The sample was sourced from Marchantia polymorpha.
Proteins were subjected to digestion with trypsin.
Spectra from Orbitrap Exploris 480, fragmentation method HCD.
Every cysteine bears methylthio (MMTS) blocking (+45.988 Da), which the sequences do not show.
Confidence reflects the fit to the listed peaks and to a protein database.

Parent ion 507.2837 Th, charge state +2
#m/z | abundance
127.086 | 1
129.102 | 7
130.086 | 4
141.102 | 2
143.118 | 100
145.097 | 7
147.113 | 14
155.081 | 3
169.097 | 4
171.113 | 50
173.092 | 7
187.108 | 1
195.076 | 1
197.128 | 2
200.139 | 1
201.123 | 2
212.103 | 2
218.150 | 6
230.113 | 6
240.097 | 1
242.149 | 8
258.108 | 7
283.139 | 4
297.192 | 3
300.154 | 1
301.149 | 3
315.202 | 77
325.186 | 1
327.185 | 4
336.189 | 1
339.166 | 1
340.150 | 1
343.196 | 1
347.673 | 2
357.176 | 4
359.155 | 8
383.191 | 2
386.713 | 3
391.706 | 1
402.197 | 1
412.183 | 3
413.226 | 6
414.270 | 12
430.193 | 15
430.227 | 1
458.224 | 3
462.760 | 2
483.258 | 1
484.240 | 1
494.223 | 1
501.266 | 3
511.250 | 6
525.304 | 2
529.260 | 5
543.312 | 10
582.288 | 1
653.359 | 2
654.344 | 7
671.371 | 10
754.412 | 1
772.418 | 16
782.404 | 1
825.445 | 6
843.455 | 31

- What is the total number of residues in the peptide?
  Residues: 10.

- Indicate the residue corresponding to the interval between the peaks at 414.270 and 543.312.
  For a gap of 129.042, the match is glutamate (E), with residue mass 129.043.

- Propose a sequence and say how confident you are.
  1. AVATQEVPAK, probability 0.99

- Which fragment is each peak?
  y1-H2O = 129.102; y1-NH3 = 130.086; internal PA-CO = 141.102; a2 = 143.118; internal AT-CO = 145.097; y1 = 147.113; internal AT-H2O = 155.081; internal PA = 169.097; b2 = 171.113; internal AT = 173.092; internal VP = 197.128; y2-H2O = 200.139; y2-NH3 = 201.123; internal TQ-H2O = 212.103; y2 = 218.150; internal TQ = 230.113; internal QE-H2O = 240.097; b3 = 242.149; internal QE = 258.108; internal ATQ-H2O = 283.139; y3-H2O = 297.192; internal ATQ = 301.149; y3 = 315.202; b4-H2O = 325.186; y6-H2O²⁺ = 327.185; y6²⁺ = 336.189; internal QEV-H2O = 339.166; b4 = 343.196; internal QEV = 357.176; internal TQE = 359.155; y7²⁺ = 386.713; y8-H2O²⁺ = 413.226; y4 = 414.270; internal ATQE = 430.193; internal TQEV = 458.224; y9-H2O²⁺ = 462.760; y5-H2O = 525.304; y5 = 543.312; b6-H2O = 582.288; y6-H2O = 653.359; y6-NH3 = 654.344; y6 = 671.371; y7-H2O = 754.412; y7 = 772.418; y8-H2O = 825.445; y8 = 843.455

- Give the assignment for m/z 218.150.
  mz=218.150; ion=y2; description=the last 2 residues (AK), charge 1+

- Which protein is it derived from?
  Plasma membrane ATPase (Mp_3g12390, A0AAF6B024), residues 463 to 472.

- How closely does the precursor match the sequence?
  Theoretical m/z = 507.2849, thus error = -2.4 ppm.